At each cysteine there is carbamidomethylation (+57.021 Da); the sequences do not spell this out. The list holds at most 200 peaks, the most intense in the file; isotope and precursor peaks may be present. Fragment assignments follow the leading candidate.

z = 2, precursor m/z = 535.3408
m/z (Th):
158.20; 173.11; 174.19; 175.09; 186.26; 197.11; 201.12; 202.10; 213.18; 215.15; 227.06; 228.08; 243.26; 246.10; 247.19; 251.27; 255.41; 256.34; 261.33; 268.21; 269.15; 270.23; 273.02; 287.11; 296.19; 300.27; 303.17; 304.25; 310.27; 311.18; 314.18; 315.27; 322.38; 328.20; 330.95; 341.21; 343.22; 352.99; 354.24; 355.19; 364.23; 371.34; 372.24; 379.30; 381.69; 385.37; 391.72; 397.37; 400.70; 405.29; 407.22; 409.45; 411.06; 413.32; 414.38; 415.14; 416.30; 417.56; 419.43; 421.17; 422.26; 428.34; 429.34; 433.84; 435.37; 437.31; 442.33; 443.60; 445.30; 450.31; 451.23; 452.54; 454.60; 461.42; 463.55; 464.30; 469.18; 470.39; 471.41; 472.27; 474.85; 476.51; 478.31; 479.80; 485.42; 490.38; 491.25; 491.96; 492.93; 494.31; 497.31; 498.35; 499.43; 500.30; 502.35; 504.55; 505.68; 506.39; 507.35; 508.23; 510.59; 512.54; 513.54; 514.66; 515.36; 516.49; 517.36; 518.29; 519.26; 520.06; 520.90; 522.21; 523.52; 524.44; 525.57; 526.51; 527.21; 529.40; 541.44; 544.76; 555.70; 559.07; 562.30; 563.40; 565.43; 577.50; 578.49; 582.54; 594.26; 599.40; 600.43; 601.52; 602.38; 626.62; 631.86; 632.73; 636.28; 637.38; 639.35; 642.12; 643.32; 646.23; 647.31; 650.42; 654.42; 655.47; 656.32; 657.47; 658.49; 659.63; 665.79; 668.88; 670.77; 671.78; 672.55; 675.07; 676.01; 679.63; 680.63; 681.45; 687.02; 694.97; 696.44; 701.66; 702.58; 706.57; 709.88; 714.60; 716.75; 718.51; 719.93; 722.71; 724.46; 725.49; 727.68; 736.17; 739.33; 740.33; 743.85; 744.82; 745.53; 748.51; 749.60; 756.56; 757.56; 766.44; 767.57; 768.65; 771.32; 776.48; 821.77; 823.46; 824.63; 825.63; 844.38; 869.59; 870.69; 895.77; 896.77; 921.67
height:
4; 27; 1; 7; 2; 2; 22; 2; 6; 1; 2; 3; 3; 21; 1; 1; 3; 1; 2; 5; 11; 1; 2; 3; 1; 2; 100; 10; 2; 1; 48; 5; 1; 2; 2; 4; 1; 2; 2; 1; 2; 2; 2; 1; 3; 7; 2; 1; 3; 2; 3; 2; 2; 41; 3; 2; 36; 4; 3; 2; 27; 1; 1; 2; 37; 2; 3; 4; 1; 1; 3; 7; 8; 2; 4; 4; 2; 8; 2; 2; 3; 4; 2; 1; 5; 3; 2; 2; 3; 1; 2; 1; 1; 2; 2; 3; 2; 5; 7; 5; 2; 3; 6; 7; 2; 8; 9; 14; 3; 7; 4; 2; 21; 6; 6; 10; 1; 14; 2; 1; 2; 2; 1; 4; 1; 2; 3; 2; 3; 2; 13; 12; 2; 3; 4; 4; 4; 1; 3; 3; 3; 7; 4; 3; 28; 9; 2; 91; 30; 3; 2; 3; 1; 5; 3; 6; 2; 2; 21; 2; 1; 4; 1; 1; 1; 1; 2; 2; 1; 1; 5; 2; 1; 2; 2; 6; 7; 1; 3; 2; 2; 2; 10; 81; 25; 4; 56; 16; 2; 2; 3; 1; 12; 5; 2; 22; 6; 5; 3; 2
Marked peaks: y3 (303.17), y7 (657.47), y8 (756.56), b8 (767.57), b3 (314.18), b4 (413.32), y9^2+ (435.37), y4 (416.30), y7 13C (658.49), b7 (654.42), a2 (173.11), y8 13C (757.56), b2 (201.12), y9 (869.59), y2 (246.10), b8 13C (768.65), y5 (529.40), y6 (600.43), b9 (824.63), parent-H2O^2+ (526.51), b8-H2O (749.60), b7 13C (655.47), b5 (470.39), y1 (175.09), a4 (385.37), y9 13C (870.69), b9 13C (825.63), b4 13C (414.38), b5 13C (471.41), b6 (541.44)
Best hit: SLIVGALLGAR (99%)
Calculated mass: 1068.6655 Da
Precursor mass error: +1.4 ppm
Explained intensity: 58%
Bond coverage: 9 of 10
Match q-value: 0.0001
Protein match: ADP-ribosylglycohydrolase (Tb11.01.3710, Q382Z4)
Residues: 302-312
Measured neutral mass: 1068.667 Da

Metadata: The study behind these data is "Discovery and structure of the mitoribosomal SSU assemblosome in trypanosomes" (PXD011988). Sample species: Trypanosoma brucei brucei TREU927. For digestion, trypsin was used. Acquisition was done on LTQ Orbitrap Elite. MS2 resolution: low (0.5 m/z tolerance).